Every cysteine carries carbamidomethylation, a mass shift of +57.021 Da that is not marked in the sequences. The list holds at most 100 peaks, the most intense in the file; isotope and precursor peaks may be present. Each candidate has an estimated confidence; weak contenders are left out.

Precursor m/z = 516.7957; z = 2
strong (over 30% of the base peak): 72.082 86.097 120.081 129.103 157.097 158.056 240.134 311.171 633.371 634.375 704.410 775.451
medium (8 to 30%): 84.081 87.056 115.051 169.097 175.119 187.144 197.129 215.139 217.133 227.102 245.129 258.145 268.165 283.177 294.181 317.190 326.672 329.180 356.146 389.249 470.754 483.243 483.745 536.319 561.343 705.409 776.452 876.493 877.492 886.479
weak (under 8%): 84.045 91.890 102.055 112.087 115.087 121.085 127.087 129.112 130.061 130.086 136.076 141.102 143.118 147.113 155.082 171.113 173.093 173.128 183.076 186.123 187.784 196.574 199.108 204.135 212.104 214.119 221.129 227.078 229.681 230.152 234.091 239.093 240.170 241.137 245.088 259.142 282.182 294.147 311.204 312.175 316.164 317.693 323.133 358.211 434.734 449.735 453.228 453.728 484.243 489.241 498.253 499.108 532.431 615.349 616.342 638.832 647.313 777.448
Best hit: (+43.01)-LTAAPFITR (confident)
Modifications: carbamylation on the N-terminus
Precursor error: +0.5 ppm
Intensity explained: 67%
From protein: Prostacyclin synthase (PTGIS, Q16647)
Protein positions: 351-359
Protein's organism: Homo sapiens
Residues the ladder does not order: I7-T8
Explained peaks: 175.119 y1 | 389.249 y3 | 536.319 y4 | 633.371 y5 | 317.190 y5^2 | 704.410 y6 | 775.451 y7 | 876.493 y8 | 157.097 b1 | 258.145 b2 | 329.180 b3 | 259.142 y2-17 | 616.342 y5-17 | 240.134 b2-18 | 311.171 b3-18 | 129.103 a1 | 230.152 a2 | 141.102 AP-28 internal | 155.082 TA-18 internal | 169.097 AP internal | 173.093 TA internal | 187.144 IT-28 internal | 197.129 IT-18 internal | 215.139 IT internal | 217.133 PF-28 internal | 245.129 PF internal | 316.164 APF internal | 358.211 PFI internal | 86.097 imm. L/I | 112.087 imm. R-17 | 120.081 imm. F | 121.085 imm. F iso1 | 241.137 b2-18 iso1 | 312.175 b3-18 iso1 | 317.693 y5^2 iso1 | 634.375 y5 iso1 | 705.409 y6 iso1 | 776.452 y7 iso1 | 877.492 y8 iso1

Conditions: Sample origin: Homo sapiens. Sample conditions: material: lung tissue; clinical group: lung squamous cell carcinoma tumor; method: label-free LC-MS/MS, Q Exactive, basic reversed-phase fractionation; fraction: bRPLC fraction 03. Digestion was done with trypsin. Method used for fragmentation: HCD.